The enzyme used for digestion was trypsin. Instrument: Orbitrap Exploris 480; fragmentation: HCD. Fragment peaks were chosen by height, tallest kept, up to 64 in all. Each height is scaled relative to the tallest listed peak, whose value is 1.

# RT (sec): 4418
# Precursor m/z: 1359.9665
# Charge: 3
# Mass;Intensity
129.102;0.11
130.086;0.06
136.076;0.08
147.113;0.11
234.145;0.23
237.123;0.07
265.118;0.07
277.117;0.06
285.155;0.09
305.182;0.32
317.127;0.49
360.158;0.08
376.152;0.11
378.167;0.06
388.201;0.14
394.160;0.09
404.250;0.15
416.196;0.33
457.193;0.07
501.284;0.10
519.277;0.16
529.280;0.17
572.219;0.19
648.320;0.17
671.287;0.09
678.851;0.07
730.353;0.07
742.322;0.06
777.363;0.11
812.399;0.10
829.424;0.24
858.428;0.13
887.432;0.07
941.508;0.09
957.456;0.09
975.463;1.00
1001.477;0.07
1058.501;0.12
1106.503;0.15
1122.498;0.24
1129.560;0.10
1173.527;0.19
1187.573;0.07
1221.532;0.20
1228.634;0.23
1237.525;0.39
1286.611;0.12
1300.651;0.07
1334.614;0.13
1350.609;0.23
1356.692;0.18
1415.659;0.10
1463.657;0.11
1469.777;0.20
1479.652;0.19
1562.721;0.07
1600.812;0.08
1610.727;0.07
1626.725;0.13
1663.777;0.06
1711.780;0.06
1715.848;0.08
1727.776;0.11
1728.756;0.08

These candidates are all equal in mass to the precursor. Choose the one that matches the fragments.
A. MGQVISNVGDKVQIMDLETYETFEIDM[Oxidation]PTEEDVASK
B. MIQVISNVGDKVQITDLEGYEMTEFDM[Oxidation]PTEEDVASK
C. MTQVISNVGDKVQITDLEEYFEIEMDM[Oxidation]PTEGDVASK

A

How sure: very strong
What each peak is: 129.102 is y1-H2O; 130.086 is y1-NH3; 136.076 is imm Y; 147.113 is y1; 234.145 is y2; 237.123 is internal TY-CO; 265.118 is internal TY; 277.117 is internal FE; 285.155 is internal GQV; 305.182 is y3; 317.127 is b3; 360.158 is internal IMD; 376.152 is internal IDM[Oxidation]; 378.167 is internal ETF; 388.201 is a4; 394.160 is internal ETY; 404.250 is y4; 416.196 is b4; 457.193 is internal PTEE; 501.284 is a5; 519.277 is y5; 529.280 is b5; 572.219 is internal PTEED; 648.320 is y6; 671.287 is internal PTEEDV; 678.851 is b13²⁺; 730.353 is b7; 777.363 is y7; 812.399 is b8-NH3; 829.424 is b8; 858.428 is b16²⁺; 957.456 is y9-H2O; 975.463 is y9; 1001.477 is b10; 1058.501 is y10-CH4SO; 1122.498 is y10; 1129.560 is b11; 1173.527 is y11-CH4SO; 1228.634 is b12; 1237.525 is y11; 1286.611 is y12-CH4SO; 1350.609 is y12; 1356.692 is b13; 1415.659 is y13-CH4SO; 1469.777 is b14; 1479.652 is y13; 1562.721 is y14-CH4SO; 1600.812 is b15; 1626.725 is y14; 1663.777 is y15-CH4SO; 1715.848 is b16; 1727.776 is y15